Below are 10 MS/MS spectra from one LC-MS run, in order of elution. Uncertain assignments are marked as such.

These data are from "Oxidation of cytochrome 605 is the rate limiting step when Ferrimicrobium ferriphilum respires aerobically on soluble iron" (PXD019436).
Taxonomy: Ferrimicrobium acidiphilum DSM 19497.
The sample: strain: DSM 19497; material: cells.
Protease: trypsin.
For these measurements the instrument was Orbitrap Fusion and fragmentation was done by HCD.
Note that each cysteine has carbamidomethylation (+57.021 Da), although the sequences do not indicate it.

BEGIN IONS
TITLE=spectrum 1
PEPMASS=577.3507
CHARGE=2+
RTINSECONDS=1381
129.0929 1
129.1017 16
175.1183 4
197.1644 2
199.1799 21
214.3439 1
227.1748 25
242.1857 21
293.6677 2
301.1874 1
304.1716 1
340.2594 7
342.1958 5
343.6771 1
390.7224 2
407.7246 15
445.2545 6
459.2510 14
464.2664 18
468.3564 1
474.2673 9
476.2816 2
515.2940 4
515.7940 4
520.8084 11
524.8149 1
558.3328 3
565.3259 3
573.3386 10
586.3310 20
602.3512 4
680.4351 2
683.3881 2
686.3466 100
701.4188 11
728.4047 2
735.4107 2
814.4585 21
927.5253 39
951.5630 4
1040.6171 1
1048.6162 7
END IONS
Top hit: IILKPDAVER
Assignment confidence: almost certain, 99%
Modifications: none
Elemental formula: C52H92N14O15
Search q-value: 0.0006
Species: Ferrimicrobium acidiphilum
Cleavage: one end was not made by the enzyme
Ion assignments:
| m/z | ion |
|---|---|
| 175.1183 | y(1) |
| 199.1799 | a(2) |
| 227.1748 | b(2) |
| 242.1857 | int(LK) |
| 340.2594 | b(3) |
| 343.6771 | y(6)^2+ |
| 407.7246 | y(7)^2+ |
| 464.2664 | y(8)^2+ |
| 468.3564 | b(4) |
| 474.2673 | y(4) |
| 520.8084 | y(9)^2+ |
| 680.4351 | b(6) |
| 686.3466 | y(6) |
| 927.5253 | y(8) |
| 1040.6171 | y(9) |

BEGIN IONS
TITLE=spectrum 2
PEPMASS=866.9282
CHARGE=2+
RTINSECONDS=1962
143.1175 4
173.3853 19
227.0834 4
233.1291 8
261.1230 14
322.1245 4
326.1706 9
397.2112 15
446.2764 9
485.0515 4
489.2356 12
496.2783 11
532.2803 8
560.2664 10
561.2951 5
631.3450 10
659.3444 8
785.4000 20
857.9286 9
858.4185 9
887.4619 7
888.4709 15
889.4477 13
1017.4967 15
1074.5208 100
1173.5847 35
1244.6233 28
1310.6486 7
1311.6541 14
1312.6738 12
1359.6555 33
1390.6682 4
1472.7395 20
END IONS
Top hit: YPLDAVGQAQQ[Deamidated]DLASR
Assignment confidence: about even, 40%
Other contenders: YPLDAVGQAQ[Deamidated]QDLASR [less likely, 35%]; YPLDAVGQ[Deamidated]AQQDLASR [less likely, 25%]
Species: Ferrimicrobium acidiphilum
Ion assignments for the first candidate:
| m/z | ion |
|---|---|
| 233.1291 | a(2) |
| 261.1230 | b(2) |
| 326.1706 | int(PLD) |
| 397.2112 | int(PLDA) |
| 446.2764 | y(4) |
| 489.2356 | b(4) |
| 496.2783 | int(PLDAV) |
| 532.2803 | a(5) |
| 560.2664 | b(5) |
| 561.2951 | y(5) |
| 631.3450 | a(6) |
| 659.3444 | b(6) |
| 785.4000 | y(15)^2+ |
| 857.9286 | parent-H2O^2+ |
| 858.4185 | parent-NH3^2+ |
| 889.4477 | y(8) |
| 1017.4967 | y(9) |
| 1074.5208 | y(10) |
| 1173.5847 | y(11) |
| 1244.6233 | y(12) |
| 1359.6555 | y(13) |
| 1472.7395 | y(14) |

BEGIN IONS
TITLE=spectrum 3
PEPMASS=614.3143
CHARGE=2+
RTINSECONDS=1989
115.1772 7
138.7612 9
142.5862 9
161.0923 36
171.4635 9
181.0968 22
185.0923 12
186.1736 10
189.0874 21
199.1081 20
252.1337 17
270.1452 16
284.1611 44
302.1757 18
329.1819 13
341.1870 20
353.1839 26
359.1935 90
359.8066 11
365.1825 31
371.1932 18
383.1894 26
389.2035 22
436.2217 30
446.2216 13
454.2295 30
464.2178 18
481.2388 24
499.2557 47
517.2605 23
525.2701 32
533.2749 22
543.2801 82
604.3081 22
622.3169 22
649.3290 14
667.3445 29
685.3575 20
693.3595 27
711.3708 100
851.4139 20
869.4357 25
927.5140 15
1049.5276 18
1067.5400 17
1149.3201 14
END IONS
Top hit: TSLSQPAPSPTAA
Assignment confidence: almost certain, 99%
Modifications: none
Elemental formula: C52H86N14O20
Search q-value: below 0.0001
Cleavage: one end was not made by the enzyme
Ion assignments:
| m/z | ion |
|---|---|
| 161.0923 | y(2) |
| 181.0968 | int(PT-H2O) |
| 185.0923 | int(PS) |
| 189.0874 | b(2) |
| 199.1081 | int(PT) |
| 252.1337 | int(PTA-H2O) |
| 270.1452 | int(PTA) |
| 284.1611 | b(3)-H2O |
| 302.1757 | b(3) |
| 329.1819 | int(LSQ) |
| 341.1870 | y(4)-H2O |
| 353.1839 | int(PAPS) |
| 359.1935 | y(4) |
| 371.1932 | b(4)-H2O |
| 389.2035 | b(4) |
| 446.2216 | y(5) |
| 454.2295 | int(PSPTA) |
| 499.2557 | b(5)-H2O |
| 517.2605 | b(5) |
| 525.2701 | y(6)-H2O |
| 543.2801 | y(6) |
| 667.3445 | b(7)-H2O |
| 685.3575 | b(7) |
| 693.3595 | y(8)-H2O |
| 711.3708 | y(8) |
| 851.4139 | b(9)-H2O |
| 869.4357 | b(9) |
| 1049.5276 | b(11)-H2O |
| 1067.5400 | b(11) |

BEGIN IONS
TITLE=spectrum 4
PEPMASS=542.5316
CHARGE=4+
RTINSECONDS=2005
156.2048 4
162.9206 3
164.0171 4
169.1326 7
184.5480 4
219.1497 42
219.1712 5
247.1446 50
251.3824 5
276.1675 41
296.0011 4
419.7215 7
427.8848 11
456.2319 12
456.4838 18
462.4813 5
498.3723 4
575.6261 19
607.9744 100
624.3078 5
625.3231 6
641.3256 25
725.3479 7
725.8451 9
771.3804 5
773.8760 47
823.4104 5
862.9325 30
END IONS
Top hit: VFVPPSGHVAGVWARTDDTR
Assignment confidence: highly likely, 85%
Modifications: none
Elemental formula: C97H147N29O28
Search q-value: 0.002
Species: Ferrimicrobium acidiphilum
Cleavage: one end was not made by the enzyme
Ion assignments:
| m/z | ion |
|---|---|
| 219.1497 | a(2) |
| 247.1446 | b(2) |
| 276.1675 | y(2) |
| 456.2319 | y(17)^4+ |
| 456.4838 | y(17)^4+ M+1 |
| 575.6261 | y(16)^3+ |
| 607.9744 | y(17)^3+ |
| 624.3078 | y(11)^2+ |
| 862.9325 | y(16)^2+ |

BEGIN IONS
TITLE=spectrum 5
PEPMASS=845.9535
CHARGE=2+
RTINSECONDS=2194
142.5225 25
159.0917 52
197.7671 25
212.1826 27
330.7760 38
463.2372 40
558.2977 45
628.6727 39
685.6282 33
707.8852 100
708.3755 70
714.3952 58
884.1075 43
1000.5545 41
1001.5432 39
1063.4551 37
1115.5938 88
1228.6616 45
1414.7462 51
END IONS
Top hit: YIWIDGTKPTPLMR
Assignment confidence: highly likely, 90%
Modifications: none
Elemental formula: C79H123N19O20S
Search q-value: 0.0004
Species: Ferrimicrobium acidiphilum
Cleavage: one end was not made by the enzyme
Ion assignments:
| m/z | ion |
|---|---|
| 159.0917 | immonium W |
| 463.2372 | b(3) |
| 558.2977 | y(10)^2+ |
| 707.8852 | y(12)^2+ |
| 714.3952 | y(6) |
| 1000.5545 | y(9) |
| 1115.5938 | y(10) |
| 1228.6616 | y(11) |
| 1414.7462 | y(12) |

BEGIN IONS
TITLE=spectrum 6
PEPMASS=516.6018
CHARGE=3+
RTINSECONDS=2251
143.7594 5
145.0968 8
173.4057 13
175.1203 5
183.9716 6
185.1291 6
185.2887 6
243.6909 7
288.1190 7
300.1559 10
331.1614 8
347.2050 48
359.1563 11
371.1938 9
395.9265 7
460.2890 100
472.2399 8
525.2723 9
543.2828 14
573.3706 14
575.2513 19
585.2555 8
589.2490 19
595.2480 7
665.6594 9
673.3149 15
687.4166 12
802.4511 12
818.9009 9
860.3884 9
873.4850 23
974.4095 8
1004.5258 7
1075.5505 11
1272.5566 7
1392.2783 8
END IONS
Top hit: ATDALAMADNIITAR picked at isotope +1
Assignment confidence: almost certain, 99%
Modifications: none
Elemental formula: C64H111N19O23S
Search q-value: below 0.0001
Species: Ferrimicrobium acidiphilum
Ion assignments:
| m/z | ion |
|---|---|
| 145.0968 | a(2) |
| 175.1203 | y(1) |
| 185.1291 | int(AL) |
| 288.1190 | b(3) |
| 300.1559 | int(DAL) |
| 331.1614 | a(4) |
| 347.2050 | y(3) |
| 359.1563 | b(4) |
| 371.1938 | int(DALA) |
| 460.2890 | y(4) |
| 472.2399 | b(5) |
| 525.2723 | b(6)-H2O |
| 543.2828 | b(6) |
| 573.3706 | y(5) |
| 687.4166 | y(6) |
| 802.4511 | y(7) |
| 860.3884 | b(9) |
| 873.4850 | y(8) |
| 974.4095 | b(10) |
| 1004.5258 | y(9) |
| 1075.5505 | y(10) |

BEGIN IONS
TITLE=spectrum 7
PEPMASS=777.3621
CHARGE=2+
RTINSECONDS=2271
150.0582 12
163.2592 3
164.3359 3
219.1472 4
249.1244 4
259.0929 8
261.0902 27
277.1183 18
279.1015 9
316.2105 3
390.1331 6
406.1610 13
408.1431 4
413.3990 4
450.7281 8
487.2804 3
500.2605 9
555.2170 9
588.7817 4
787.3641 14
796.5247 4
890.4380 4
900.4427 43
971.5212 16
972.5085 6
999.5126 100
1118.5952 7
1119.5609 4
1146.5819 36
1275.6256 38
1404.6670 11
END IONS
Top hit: VRESGEELVFEEM
Assignment confidence: almost certain, 99%
Modifications: none
Elemental formula: C66H104N16O25S
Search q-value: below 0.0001
Species: Ferrimicrobium acidiphilum
Cleavage: one end was not made by the enzyme
Ion assignments:
| m/z | ion |
|---|---|
| 150.0582 | y(1) |
| 249.1244 | int(FE-CO) |
| 259.0929 | int(EE) |
| 261.0902 | y(2)-H2O |
| 277.1183 | int(FE) |
| 279.1015 | y(2) |
| 390.1331 | y(3)-H2O |
| 406.1610 | int(FEE) |
| 408.1431 | y(3) |
| 450.7281 | b(8)^2+ |
| 500.2605 | b(9)^2+ |
| 555.2170 | y(4) |
| 787.3641 | b(7) |
| 900.4427 | b(8) |
| 971.5212 | a(9) |
| 999.5126 | b(9) |
| 1146.5819 | b(10) |
| 1275.6256 | b(11) |
| 1404.6670 | b(12) |

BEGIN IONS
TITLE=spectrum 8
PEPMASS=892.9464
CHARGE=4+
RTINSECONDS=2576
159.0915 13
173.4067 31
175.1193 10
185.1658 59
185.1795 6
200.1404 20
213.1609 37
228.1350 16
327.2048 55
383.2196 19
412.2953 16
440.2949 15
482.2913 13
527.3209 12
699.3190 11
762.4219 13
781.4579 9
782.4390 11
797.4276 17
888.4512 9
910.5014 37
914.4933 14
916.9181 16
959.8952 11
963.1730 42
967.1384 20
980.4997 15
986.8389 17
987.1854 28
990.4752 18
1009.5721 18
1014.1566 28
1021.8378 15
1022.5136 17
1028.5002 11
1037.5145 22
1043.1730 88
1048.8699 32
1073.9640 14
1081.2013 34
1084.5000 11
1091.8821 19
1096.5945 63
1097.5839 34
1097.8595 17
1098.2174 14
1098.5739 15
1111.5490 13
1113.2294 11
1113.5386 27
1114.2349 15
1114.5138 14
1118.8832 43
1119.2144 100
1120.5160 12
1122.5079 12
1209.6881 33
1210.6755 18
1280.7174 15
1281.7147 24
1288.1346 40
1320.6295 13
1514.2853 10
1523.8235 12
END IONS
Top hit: LVNLSAAEGHPASVM[Oxidation]DMSFANQALSVEWLVAHR picked at isotope +2
Assignment confidence: highly likely, 85%
Other contenders: LVNLSAAEGHPASVMDM[Oxidation]SFANQALSVEWLVAHR picked at isotope +2 [less likely, 10%]
Modifications: oxidation on M15
Elemental formula: C156H244N44O48S2
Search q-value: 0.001
Species: Ferrimicrobium acidiphilum
Ion assignments for the first candidate:
| m/z | ion |
|---|---|
| 159.0915 | immonium W |
| 175.1193 | y(1) |
| 185.1658 | a(2) |
| 200.1404 | int(NL-CO) |
| 213.1609 | b(2) |
| 228.1350 | int(NL) |
| 327.2048 | b(3) |
| 383.2196 | y(3) |
| 412.2953 | a(4) |
| 440.2949 | b(4) |
| 482.2913 | y(4) |
| 527.3209 | b(5) |
| 781.4579 | y(6) |
| 797.4276 | y(14)^2+ |
| 910.5014 | y(7) |
| 914.4933 | y(16)^2+ |
| 990.4752 | y(27)^3+ |
| 1009.5721 | y(8) |
| 1014.1566 | y(28)^3+ |
| 1028.5002 | y(18)-H2O^2+ |
| 1037.5145 | y(18)^2+ |
| 1043.1730 | y(29)^3+ |
| 1096.5945 | y(9) |
| 1118.8832 | y(31)^3+ |
| 1119.2144 | y(31)^3+ M+1 |
| 1209.6881 | y(10) |
| 1280.7174 | y(11) |
| 1281.7147 | y(11) M+1 |
| 1288.1346 | y(23)^2+ |
| 1320.6295 | b(26)-NH3^2+ |

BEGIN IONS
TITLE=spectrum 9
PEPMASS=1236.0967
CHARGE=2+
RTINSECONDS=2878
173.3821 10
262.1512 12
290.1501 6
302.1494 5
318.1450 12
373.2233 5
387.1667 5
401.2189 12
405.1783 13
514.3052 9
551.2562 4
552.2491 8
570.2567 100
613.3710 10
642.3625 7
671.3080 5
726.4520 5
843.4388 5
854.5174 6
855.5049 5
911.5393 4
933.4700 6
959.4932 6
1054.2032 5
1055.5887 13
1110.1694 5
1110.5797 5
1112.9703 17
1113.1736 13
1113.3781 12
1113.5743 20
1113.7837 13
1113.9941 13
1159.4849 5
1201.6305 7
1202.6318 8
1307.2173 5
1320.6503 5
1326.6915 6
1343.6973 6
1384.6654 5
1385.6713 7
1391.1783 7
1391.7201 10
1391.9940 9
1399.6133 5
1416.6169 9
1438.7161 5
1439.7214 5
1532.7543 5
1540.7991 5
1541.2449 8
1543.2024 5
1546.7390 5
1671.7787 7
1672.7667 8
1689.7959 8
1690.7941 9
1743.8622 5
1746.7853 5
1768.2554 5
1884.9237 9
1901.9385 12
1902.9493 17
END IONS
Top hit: VIPGFVIQGGSPTNNDFGTPGYSF
Assignment confidence: highly likely, 90%
Modifications: none
Elemental formula: C114H163N27O35
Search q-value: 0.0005
Species: Ferrimicrobium acidiphilum
Cleavage: one end was not made by the enzyme
Ion assignments:
| m/z | ion |
|---|---|
| 302.1494 | int(PGF) |
| 318.1450 | int(PGY) |
| 401.2189 | int(PGFV) |
| 405.1783 | int(PGYS) |
| 514.3052 | b(5) |
| 552.2491 | y(5)-H2O |
| 570.2567 | y(5) |
| 613.3710 | b(6) |
| 642.3625 | int(PGFVIQ) |
| 671.3080 | y(6) |
| 726.4520 | b(7) |
| 854.5174 | b(8) |
| 911.5393 | b(9) |
| 1055.5887 | b(11) |
| 1416.6169 | y(13) |
| 1743.8622 | b(17) |
| 1884.9237 | b(19)-NH3 |
| 1901.9385 | b(19) |
| 1902.9493 | b(19) M+1 |

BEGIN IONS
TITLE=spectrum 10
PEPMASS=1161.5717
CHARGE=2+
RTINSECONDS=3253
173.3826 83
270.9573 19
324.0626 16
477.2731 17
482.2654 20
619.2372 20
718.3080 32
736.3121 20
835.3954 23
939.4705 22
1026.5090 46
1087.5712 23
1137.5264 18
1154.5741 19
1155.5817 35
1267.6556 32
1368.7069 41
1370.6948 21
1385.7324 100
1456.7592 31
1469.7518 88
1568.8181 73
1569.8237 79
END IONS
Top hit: SYTTDSVVTTLQSSLQQ[Deamidated]TAYK
Assignment confidence: about even, 50%
Other contenders: SYTTDSVVTTLQSSLQ[Deamidated]QTAYK [less likely, 35%]
Species: Ferrimicrobium acidiphilum
Ion assignments for the first candidate:
| m/z | ion |
|---|---|
| 482.2654 | y(4) |
| 736.3121 | b(7)-H2O |
| 835.3954 | b(8)-H2O |
| 939.4705 | y(8) |
| 1026.5090 | y(9) |
| 1154.5741 | y(10) |
| 1267.6556 | y(11) |
| 1368.7069 | y(12) |
| 1469.7518 | y(13) |
| 1568.8181 | y(14) |
| 1569.8237 | y(14) M+1 |